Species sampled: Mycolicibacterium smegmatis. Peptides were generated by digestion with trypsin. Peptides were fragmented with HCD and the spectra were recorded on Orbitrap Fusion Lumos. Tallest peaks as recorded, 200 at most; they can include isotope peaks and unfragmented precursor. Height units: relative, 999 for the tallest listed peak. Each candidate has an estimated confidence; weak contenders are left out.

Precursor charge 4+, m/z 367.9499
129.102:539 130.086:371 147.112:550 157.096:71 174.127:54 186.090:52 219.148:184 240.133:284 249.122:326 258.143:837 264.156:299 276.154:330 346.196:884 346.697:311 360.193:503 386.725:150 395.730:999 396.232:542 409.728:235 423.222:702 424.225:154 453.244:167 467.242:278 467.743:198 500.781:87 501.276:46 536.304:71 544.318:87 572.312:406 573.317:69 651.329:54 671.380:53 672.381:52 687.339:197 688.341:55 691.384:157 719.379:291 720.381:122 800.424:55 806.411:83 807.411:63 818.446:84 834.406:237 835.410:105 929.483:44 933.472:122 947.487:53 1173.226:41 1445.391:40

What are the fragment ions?
147.112 -> y(1) +K, 276.154 -> y(2) +E, 423.222 -> y(3) +F, 536.304 -> y(4) +L, 651.329 -> y(5) +D, 572.312 -> b(5), 719.379 -> b(6) +F, 360.193 -> b(6)++, 818.446 -> b(7) +V, 409.728 -> b(7)++, 933.472 -> b(8) +D, 467.242 -> b(8)++, 129.102 -> y(1)-H2O, 130.086 -> y(1)-NH3, 258.143 -> y(2)-H2O, 544.318 -> a(5), 691.384 -> a(6), 424.225 -> y(3) isotope, 467.743 -> b(8)++ isotope, 573.317 -> b(5) isotope, 720.381 -> b(6) isotope

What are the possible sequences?
TRKGEFVDLFEK (very strong)

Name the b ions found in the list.
b5, b6, b7 and b8.

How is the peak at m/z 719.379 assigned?
The peak at m/z 719.379 comes from b(6), that is, the first 6 residues (TRKGEF), charge 1+.

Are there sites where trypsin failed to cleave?
Count: 2. Location: after R2 and K3.

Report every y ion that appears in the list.
y1, y2, y3, y4 and y5.